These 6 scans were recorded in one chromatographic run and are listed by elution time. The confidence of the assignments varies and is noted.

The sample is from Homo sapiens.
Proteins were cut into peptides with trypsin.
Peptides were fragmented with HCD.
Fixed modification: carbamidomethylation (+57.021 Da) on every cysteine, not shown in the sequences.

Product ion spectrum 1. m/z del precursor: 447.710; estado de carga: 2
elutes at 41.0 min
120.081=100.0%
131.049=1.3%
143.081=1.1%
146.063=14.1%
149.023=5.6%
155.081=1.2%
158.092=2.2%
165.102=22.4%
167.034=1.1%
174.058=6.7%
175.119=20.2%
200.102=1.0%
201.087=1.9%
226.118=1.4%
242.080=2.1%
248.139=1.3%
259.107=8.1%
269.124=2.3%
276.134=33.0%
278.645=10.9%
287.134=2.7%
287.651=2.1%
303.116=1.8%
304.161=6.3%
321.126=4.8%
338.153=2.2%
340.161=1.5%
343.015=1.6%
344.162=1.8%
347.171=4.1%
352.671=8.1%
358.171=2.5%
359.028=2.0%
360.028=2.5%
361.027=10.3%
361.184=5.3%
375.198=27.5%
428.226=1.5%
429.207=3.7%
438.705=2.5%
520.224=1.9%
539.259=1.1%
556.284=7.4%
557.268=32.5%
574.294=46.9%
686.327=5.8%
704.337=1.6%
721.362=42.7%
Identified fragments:
ion	m/z
y1 +R	175.119
y2 +E	304.161
y3 +A	375.198
y5 +QA	574.294
y5 2+	287.651
y6 +F	721.362
y6 2+	361.184
b1 +[Acetyl]-M	174.058
b2 +F	321.126
b4 +QA	520.224
y1-NH3	158.092
y2-NH3	287.134
y3-NH3	358.171
y4-H2O	428.226
y4-NH3	429.207
y5-H2O	556.284
y5-NH3	557.268
y5-H2O 2+	278.645
y6-NH3	704.337
y6-NH3 2+	352.671
b2-H2O	303.116
a1	146.063
parent-H2O 2+	438.705
int AA	143.081
int QA	200.102
int AE	201.087
int FQ-CO	248.139
int FQ	276.134
int FQA	347.171
Imm-F	120.081
Suggested sequence: [Acetyl]-MFQAAER (0.99)
Modifications: acetylation on the N-terminus
Organism: Homo sapiens
Precursor neutral mass: 893.405 Da

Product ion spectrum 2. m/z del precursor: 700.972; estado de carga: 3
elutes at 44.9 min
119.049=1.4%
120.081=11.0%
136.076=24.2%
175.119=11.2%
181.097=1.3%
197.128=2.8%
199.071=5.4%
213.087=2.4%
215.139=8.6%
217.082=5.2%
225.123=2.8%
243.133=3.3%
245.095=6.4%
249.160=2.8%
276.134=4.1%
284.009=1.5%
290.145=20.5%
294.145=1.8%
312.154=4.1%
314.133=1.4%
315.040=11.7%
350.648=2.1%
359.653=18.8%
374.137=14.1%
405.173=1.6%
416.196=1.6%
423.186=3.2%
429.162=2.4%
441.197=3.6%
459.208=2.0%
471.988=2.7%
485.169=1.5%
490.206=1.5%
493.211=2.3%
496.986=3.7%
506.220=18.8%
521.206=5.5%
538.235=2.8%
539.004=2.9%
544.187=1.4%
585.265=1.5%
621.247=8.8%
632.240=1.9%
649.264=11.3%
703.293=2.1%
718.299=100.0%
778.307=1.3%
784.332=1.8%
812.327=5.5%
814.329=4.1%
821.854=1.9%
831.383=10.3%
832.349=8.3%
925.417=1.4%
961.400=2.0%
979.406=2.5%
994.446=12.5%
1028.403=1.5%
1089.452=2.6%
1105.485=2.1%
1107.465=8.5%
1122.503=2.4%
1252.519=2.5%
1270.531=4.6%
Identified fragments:
ion	m/z
y1 +R	175.119
y2 +D	290.145
y3 +D	405.173
y4 +T	506.220
y5 +D	621.247
y6 +P	718.299
y6 2+	359.653
y7 +L	831.383
y7 2+	416.196
y8 +Y	994.446
y9 +Q	1122.503
y13 2+	821.854
b2 +EL	243.133
b4 +SE	459.208
b6 +PM[Oxidation]	703.293
b8 +EF	979.406
b9 +Q	1107.465
b10 +Y	1270.531
y6-H2O 2+	350.648
y9-NH3	1105.485
b2-H2O	225.123
b3-H2O	312.154
b4-H2O	441.197
b7-H2O	814.329
b8-H2O	961.400
b9-H2O	1089.452
b10-H2O	1252.519
a2	215.139
int SE-H2O	199.071
int PD	213.087
int SE	217.082
int PM[Oxidation]	245.095
int FQ	276.134
int SEP	314.133
int EPM[Oxidation]	374.137
int PDTD	429.162
int PM[Oxidation]EF	521.206
int PDTDD	544.187
int PM[Oxidation]EFQ	649.264
int PM[Oxidation]EFQY	812.327
Imm-F	120.081
Imm-Y	136.076
Suggested sequence: ELSEPM[Oxidation]EFQYLPDTDDR (0.99)
Modifications: oxidation on M6
Organism: Homo sapiens
Precursor neutral mass: 2099.894 Da

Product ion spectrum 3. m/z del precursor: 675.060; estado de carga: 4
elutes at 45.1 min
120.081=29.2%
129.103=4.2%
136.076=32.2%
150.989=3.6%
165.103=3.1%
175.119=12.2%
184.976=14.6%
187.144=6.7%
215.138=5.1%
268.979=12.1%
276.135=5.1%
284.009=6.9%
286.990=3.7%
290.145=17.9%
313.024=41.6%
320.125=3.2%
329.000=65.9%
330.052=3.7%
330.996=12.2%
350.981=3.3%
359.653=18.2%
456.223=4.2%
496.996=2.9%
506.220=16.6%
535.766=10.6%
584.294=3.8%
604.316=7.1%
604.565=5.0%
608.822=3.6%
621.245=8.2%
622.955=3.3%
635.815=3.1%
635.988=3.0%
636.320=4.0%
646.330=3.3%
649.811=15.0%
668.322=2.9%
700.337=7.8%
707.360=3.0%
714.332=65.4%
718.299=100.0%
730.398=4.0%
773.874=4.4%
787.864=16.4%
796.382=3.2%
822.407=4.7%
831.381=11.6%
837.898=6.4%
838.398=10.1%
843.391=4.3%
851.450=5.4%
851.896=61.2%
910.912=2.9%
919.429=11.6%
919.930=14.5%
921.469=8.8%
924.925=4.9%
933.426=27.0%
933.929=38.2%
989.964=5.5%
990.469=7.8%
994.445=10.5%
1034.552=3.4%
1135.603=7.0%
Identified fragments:
ion	m/z
y1 +R	175.119
y2 +D	290.145
y4 +TD	506.220
y5 +D	621.245
y6 +P	718.299
y6 2+	359.653
y7 +L	831.381
y8 +Y	994.445
b4	456.223
b9 2+	535.766
b10 2+ +P	584.294
b11 2+ +M	649.811
b12 2+ +E	714.332
b13 2+ +F	787.864
b14 2+ +Q	851.896
b15 2+ +Y	933.426
b16 2+ +L	989.964
int FQ	276.135
Imm-F	120.081
Imm-Y	136.076
b15 2+ 13C	933.929
b16 2+ 13C	990.469
Suggested sequence: RPSDRELSEPMEFQYLPDTDDR picked at isotope +1 (0.90)
Modifications: none
Organism: Homo sapiens
Precursor neutral mass: 2696.211 Da (M+1 peak)

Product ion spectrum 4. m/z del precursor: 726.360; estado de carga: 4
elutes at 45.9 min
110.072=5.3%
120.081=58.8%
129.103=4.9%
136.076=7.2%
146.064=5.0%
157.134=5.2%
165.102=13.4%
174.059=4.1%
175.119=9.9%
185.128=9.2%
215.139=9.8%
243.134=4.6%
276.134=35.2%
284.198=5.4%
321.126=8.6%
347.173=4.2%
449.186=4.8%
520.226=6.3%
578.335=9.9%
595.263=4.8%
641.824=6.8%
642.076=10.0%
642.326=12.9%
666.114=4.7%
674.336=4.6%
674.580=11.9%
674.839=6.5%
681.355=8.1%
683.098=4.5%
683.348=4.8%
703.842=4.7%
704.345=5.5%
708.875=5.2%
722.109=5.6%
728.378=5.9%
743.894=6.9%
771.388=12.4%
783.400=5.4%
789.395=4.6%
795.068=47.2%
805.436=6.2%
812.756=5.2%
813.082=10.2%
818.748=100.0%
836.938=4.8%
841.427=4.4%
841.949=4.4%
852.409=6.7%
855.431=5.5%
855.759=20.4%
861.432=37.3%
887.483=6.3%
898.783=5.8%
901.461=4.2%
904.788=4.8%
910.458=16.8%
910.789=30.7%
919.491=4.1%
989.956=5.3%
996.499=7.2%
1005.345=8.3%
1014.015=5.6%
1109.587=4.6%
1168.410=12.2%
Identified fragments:
ion	m/z
y1 +R	175.119
y10 2+	578.335
y13 2+ +AME	743.894
y14 2+ +W	836.938
y15 2+ +E	901.461
y17 2+ +PQ	1014.015
y18 3+ +R	728.378
y19 3+ +E	771.388
y20 3+ +A	795.068
y21 3+ +A	818.748
y22 3+ +Q	861.432
y23 3+ +F	910.458
y23 4+	683.098
b1 +[Acetyl]-M	174.059
b2 +F	321.126
b3 +Q	449.186
b4 +A	520.226
a1	146.064
parent-NH3 4+	722.109
int FQ	276.134
int FQA	347.173
Imm-F	120.081
y23 4+ 13C	683.348
y23 3+ 13C	910.789
Suggested sequence: [Acetyl]-MFQAAERPQEWAMEGPRDGLKKER (0.99)
Modifications: acetylation on the N-terminus
Organism: Homo sapiens
Precursor neutral mass: 2901.411 Da

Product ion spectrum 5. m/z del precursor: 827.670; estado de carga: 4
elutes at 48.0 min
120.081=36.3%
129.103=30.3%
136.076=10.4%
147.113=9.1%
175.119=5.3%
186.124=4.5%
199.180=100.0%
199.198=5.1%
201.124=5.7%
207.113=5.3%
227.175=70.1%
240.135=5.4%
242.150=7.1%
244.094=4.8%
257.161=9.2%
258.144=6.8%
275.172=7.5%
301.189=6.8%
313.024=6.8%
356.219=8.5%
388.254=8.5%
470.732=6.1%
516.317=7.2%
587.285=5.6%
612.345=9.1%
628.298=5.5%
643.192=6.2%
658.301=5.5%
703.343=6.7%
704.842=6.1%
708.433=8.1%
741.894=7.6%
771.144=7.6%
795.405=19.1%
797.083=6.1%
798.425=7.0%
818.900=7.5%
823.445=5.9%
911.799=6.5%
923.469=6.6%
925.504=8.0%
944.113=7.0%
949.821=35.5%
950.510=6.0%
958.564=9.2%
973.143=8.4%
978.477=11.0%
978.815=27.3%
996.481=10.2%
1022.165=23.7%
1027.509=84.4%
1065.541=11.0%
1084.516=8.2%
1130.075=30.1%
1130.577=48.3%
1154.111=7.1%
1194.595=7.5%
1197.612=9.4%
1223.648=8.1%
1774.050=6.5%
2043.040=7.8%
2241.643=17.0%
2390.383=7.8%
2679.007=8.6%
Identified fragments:
ion	m/z
y1 +K	147.113
y2 +Q	275.172
y3 +L	388.254
y4 +Q	516.317
y8	958.564
y10 2+ +HQ	612.345
y12 2+ +MQ	741.894
y13 2+ +L	798.425
y15 2+ +SY	923.469
y19 2+	1130.075
y26 3+	1027.509
b2 +LL	227.175
b17 2+	978.477
y1-H2O	129.103
y2-H2O	257.161
y2-NH3	258.144
y17-H2O	2043.040
a2	199.180
int SI	201.124
int IQ	242.150
int NE	244.094
Imm-F	120.081
Imm-Y	136.076
y19 2+ 13C	1130.577
Suggested sequence: LLFSNESEKPTTNSYLMQHQESIIQLQK picked at isotope +1 (0.65) or LLFSNESEKPTTN[Deamidated]SYLMQHQESIIQLQK (0.15) or LLFSN[Deamidated]ESEKPTTNSYLMQHQESIIQLQK (0.10)
Organism: Homo sapiens
Precursor neutral mass: 3306.651 Da (M+1 peak)

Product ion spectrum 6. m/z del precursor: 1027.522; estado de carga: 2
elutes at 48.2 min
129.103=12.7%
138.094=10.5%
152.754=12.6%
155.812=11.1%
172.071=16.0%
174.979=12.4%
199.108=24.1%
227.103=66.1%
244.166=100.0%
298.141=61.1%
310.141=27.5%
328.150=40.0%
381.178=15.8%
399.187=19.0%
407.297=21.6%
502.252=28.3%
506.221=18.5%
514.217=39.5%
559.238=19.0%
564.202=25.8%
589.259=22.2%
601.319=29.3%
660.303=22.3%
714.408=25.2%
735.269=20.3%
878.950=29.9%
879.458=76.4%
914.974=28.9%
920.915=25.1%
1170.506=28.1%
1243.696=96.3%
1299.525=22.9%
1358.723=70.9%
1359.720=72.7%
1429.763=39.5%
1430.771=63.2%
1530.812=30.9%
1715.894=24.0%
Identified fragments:
ion	m/z
y2 +PK	244.166
y4 +EQ[Deamidated]	502.252
y5 +V	601.319
y6 +I	714.408
y11	1243.696
y12 +D	1358.723
y13 +A	1429.763
y14 +T	1530.812
y16 2+ +PE	878.950
b2 +EP	227.103
b3 +A	298.141
y1-H2O	129.103
b5-H2O	506.221
a2	199.108
int PET-H2O	310.141
int PET	328.150
int APET	399.187
int PETAD	514.217
y12 13C	1359.720
y13 13C	1430.771
Suggested sequence: EPAPETADGPYLVIVEQ[Deamidated]PK (0.99)
Modifications: deamidation on Q17
Organism: Homo sapiens
Precursor neutral mass: 2053.029 Da